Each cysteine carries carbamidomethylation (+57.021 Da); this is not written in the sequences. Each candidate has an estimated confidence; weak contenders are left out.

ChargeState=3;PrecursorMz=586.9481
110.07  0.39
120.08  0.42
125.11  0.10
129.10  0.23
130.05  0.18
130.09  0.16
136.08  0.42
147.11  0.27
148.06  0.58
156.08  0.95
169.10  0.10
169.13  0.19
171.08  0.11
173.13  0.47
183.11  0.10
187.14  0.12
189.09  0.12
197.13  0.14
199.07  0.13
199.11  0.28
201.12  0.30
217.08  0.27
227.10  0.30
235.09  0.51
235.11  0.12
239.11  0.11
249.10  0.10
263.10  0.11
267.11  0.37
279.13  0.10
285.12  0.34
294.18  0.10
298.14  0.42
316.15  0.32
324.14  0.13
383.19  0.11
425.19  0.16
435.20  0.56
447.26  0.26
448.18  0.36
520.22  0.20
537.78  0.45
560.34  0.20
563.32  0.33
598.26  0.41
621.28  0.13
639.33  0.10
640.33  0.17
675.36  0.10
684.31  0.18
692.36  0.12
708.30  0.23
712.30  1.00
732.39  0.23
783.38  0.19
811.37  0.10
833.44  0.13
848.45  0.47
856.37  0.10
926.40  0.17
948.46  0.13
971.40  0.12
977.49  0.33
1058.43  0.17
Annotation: 129.10: y1-H2O | 130.09: y1-NH3 | 136.08: Y immonium | 147.11: y1 | 298.14: internal-VDT-H2O | 316.15: internal-VDT | 435.20: b3 | 447.26: y4 | 560.34: y5 | 598.26: b4 | 675.36: y6 | 684.31: a5 | 712.30: b5 | 732.39: y7 | 783.38: a6 | 811.37: b6 | 833.44: y8 | 926.40: b7 | 948.46: y9
Proposed peptide: RYDYNVDTGDISNVK
Certainty: confident
Formula: C75H115N21O28
Theoretical neutral mass: 1757.8220 Da
Precursor error: +0.2 ppm
Explained intensity: 34%
Cleavages seen: 10 of 14
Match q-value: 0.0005
Precursor neutral mass: 1757.822 Da

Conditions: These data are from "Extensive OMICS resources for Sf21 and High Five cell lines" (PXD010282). Species in the dataset: Spodoptera frugiperda and Trichoplusia ni. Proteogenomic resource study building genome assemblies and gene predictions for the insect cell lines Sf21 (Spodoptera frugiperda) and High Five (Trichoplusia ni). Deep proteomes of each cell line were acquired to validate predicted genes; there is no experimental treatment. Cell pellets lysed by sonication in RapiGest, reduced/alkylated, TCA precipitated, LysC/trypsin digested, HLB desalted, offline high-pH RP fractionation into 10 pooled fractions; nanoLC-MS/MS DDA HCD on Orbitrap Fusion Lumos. Sample conditions: strain: Sf21; material: cells; extract: tryptic peptides, high pH reversed-phase prefractionated; method: MaxQuant Andromeda peak list, HCD FTMS. Enzyme: trypsin. Fragments with a clear isotope pattern were recalculated as singly charged ions.